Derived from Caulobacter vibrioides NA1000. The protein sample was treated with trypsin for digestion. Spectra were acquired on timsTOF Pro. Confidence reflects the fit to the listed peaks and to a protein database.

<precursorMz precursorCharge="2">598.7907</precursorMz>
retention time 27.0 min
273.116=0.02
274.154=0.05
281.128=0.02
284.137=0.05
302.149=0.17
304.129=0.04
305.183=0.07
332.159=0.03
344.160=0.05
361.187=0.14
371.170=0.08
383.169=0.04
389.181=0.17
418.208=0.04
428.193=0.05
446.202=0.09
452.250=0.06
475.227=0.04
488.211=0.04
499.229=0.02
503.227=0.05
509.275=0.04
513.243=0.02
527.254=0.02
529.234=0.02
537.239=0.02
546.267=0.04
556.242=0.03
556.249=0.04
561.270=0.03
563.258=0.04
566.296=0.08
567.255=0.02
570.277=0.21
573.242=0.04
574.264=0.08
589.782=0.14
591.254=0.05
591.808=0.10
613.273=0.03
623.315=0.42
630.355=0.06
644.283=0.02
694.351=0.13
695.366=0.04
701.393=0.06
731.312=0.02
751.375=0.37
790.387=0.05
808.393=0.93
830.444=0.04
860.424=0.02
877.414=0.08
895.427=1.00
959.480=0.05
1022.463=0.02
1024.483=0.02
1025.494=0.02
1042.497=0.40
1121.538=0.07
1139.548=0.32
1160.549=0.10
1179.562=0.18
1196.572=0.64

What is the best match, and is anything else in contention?
GPFSGGAGGGFSAK - confident, 99%

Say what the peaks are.
305.183 = y3 | 452.250 = y4 | 509.275 = y5 | 566.296 = y6 | 623.315 = y7 | 694.351 = y8 | 751.375 = y9 | 808.393 = y10 | 895.427 = y11 | 1042.497 = y12 | 1139.548 = y13 | 570.277 = y13++ | 302.149 = b3 | 389.181 = b4 | 446.202 = b5 | 503.227 = b6 | 574.264 = b7 | 790.387 = y10-H2O | 877.414 = y11-H2O | 1024.483 = y12-H2O | 513.243 = y12-NH3++ | 1121.538 = y13-H2O | 561.270 = y13-H2O++ | 284.137 = b3-H2O | 371.170 = b4-H2O | 428.193 = b5-H2O | 556.249 = b7-H2O | 613.273 = b8-H2O | 274.154 = a3 | 361.187 = a4 | 418.208 = a5 | 475.227 = a6 | 546.267 = a7 | 589.782 = precursor-H2O++ | 1196.572 = precursor | 332.159 = int PFS | 1025.494 = y12-H2O isotope